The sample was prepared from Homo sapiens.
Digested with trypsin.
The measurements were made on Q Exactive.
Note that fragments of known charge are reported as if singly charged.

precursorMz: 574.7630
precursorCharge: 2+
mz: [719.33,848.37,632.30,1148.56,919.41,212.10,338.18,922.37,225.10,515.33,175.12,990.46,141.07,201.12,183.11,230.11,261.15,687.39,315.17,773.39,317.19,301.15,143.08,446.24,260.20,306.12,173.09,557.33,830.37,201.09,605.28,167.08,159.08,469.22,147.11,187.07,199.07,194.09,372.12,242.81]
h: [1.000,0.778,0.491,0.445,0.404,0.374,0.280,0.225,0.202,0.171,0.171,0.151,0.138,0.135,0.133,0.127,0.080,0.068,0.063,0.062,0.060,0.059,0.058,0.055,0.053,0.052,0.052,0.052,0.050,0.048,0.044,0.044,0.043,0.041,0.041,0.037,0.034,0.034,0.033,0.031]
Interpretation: GTAAESGEEAAR
Certainty: 0.99
Chemical formula: C44H73N15O21; Monoisotopic mass: 1147.5105 Da; Error: +0.8 ppm; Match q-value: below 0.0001; Species: Homo sapiens; Precursor neutral mass: 1147.511 Da; Order not fixed by the main ion series: G1-T2, G7-E8
Fragment assignments: 719.33 (y(7)+); 848.37 (y(8)+); 632.30 (y(6)+); 919.41 (y(9)+); 212.10 (b(3)-H2O+); 175.12 (y(1)+); 990.46 (y(10)+); 141.07 (b(2)-H2O+); 230.11 (b(3)+); 317.19 (y(3)+); 301.15 (b(4)+); 143.08 (internal AA); 446.24 (y(4)+); 173.09 (internal TA); 830.37 (y(8)-H2O+); 201.09 (internal AE); 159.08 (b(2)+); 187.07 (internal GE)